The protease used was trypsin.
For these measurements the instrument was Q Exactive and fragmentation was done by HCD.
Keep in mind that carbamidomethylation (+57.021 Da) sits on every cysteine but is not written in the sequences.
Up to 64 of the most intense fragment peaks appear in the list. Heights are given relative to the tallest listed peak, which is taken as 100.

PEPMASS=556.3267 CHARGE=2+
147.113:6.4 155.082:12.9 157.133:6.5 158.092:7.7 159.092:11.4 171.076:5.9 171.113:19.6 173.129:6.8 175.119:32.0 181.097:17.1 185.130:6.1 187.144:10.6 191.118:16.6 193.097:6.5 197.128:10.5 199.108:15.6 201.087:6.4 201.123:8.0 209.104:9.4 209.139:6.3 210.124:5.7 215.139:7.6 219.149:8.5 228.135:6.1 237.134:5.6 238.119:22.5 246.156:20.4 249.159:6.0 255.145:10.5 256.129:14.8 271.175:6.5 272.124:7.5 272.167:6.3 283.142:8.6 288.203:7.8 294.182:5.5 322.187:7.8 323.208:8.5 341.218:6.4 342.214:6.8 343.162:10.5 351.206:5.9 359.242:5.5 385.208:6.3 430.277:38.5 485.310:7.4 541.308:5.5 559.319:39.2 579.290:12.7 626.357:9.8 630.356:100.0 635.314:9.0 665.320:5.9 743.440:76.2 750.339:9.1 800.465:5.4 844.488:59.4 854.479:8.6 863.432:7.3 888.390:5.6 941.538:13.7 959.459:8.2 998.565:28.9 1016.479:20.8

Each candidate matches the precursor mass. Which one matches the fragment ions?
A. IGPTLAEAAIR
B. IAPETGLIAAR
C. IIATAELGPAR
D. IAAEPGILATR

IGPTLAEAAIR, listed as A. Ion types: b and y; matched: 11 for A, 5 for B, 3 for C and 4 for D.

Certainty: very high
Peaks accounted for:
ion	m/z
y1 +R	175.12
y2 +I	288.20
y3 +A	359.24
y4 +A	430.28
y5 +E	559.32
y6 +A	630.36
y7 +L	743.44
y8 +T	844.49
y9 +P	941.54
y10 +G	998.57
b2 +IG	171.11
y1-NH3	158.09
y2-NH3	271.18
y3-NH3	342.21
y5-H2O	541.31
b4-H2O	351.21
internal GP	155.08
internal LA-CO	157.13
internal PT-H2O	181.10
internal LA	185.13
internal TL-CO	187.14
internal TL-H2O	197.13
internal PT	199.11
internal AE	201.09
internal TL	215.14
internal GPT-H2O	238.12
internal GPT	256.13
internal AEA	272.12
internal AEAA	343.16
internal LAEA	385.21